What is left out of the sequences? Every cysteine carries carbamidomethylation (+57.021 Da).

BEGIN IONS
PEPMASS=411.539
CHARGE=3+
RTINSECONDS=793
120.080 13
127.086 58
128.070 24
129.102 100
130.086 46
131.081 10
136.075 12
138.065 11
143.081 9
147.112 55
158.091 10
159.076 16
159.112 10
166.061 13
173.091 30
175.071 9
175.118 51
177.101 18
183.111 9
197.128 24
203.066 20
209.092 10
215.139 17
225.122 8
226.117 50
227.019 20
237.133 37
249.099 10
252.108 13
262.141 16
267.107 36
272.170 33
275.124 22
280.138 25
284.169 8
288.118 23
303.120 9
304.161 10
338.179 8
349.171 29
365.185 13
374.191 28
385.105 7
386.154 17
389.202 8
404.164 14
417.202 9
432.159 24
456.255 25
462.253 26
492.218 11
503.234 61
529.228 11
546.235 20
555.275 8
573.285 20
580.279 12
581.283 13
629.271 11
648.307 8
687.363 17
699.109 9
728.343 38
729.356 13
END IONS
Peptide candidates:
  [Carbamyl]-VHHEPQLSDK (confidence 50%)
Assignments:
129.102  y1-H2O
147.112  y1
130.086  y1-NH3
349.171  y3
462.253  y4
280.138  b2
573.285  y5-NH3
546.235  b4
687.363  y6
386.154  internal-HHE-H2O
262.141  y2
404.164  internal-HHE
492.218  internal-HEPQ
143.081  b1
417.202  b3
389.202  a3

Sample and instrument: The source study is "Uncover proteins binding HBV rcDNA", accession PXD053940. The analysed material came from Homo sapiens. Conditions of this sample: strain: HepG2-NTCP-K7; material: cell extract; time: 5 min; extract: streptavidin bead pull-down, urea elution. The protein sample was treated with trypsin for digestion. The fragmentation method was HCD, and the measurements were made on Orbitrap Exploris 480.